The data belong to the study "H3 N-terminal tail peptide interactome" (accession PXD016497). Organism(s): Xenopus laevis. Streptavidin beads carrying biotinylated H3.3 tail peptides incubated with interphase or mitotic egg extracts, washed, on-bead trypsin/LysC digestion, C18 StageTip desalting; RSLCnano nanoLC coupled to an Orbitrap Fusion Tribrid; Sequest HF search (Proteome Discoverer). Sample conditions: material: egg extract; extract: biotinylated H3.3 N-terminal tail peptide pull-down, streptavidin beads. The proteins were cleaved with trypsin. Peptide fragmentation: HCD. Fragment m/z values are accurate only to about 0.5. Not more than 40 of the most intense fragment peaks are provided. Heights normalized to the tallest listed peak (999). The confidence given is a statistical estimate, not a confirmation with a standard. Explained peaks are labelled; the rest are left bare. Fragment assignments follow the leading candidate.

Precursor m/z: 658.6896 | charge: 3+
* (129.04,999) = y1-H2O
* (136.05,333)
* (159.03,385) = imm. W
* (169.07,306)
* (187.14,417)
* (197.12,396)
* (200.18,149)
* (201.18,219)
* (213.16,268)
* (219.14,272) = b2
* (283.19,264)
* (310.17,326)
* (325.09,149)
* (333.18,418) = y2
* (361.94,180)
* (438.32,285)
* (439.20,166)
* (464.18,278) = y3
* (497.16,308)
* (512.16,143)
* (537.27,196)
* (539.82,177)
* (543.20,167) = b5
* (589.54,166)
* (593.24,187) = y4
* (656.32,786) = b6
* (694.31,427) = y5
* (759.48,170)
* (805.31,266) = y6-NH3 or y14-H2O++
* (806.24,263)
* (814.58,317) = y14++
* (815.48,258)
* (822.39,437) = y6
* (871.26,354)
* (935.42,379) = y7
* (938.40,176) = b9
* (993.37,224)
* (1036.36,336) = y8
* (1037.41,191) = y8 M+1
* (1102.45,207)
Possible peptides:
#1 FAKPVLPGQTLQTEMWK (0.99)
Mods: none
Molecular formula: C92H144N22O24S
Calculated mass: 1973.0445 Da
Mass error: +1.3 ppm
Intensity explained: 50%
Precursor neutral mass: 1973.047 Da